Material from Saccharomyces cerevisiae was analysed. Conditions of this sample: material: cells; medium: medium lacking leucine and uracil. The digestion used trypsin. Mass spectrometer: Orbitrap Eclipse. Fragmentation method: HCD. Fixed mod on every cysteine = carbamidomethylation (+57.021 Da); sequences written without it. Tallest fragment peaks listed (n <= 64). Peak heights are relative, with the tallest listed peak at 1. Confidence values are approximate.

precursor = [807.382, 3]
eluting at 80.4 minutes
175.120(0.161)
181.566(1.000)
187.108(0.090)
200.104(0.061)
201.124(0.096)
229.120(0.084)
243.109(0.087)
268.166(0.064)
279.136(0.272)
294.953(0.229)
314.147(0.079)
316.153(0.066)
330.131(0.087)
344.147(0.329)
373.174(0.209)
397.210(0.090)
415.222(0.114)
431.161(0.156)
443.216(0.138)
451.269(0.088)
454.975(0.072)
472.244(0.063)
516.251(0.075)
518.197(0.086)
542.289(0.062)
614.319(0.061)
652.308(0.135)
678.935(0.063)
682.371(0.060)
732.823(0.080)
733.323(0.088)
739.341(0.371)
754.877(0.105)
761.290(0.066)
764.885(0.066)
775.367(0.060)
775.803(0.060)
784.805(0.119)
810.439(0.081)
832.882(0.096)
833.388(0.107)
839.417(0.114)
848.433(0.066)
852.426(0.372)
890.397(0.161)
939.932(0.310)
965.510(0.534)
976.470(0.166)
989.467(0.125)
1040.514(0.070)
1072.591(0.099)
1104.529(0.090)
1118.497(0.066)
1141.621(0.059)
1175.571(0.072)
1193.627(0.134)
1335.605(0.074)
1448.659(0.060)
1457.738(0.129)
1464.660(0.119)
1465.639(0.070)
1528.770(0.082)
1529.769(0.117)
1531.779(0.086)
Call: LDDVVVDTVECAQHCIDYLR
Estimated confidence: firm
PTMs: only the fixed ones
Calculated monoisotopic mass: 2419.1148 Da
Cleavages seen: 14 of 19
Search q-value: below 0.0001
From protein: Structural maintenance of chromosomes protein 4 (SMC4, Q12267)
Protein positions: 713-732
Taxon: Saccharomyces cerevisiae
Observed mass: 2419.124 Da
Order not fixed by the main ion series: L1-D2, T8-V9, C15-D17, Y18-L19
Ion assignments: 175.120 (y1), 201.124 (a2), 229.120 (b2), 316.153 (a3), 330.131 (internal-DDV), 344.147 (b3), 415.222 (a4), 443.216 (b4), 451.269 (y3), 542.289 (b5), 732.823 (y11++), 733.323 (y11++ isotope), 832.882 (y13++), 833.388 (y13++ isotope), 839.417 (y6), 890.397 (y14++), 939.932 (y15++), 976.470 (y7), 989.467 (y16++), 1104.529 (y8), 1175.571 (y9), 1335.605 (y10), 1464.660 (y11)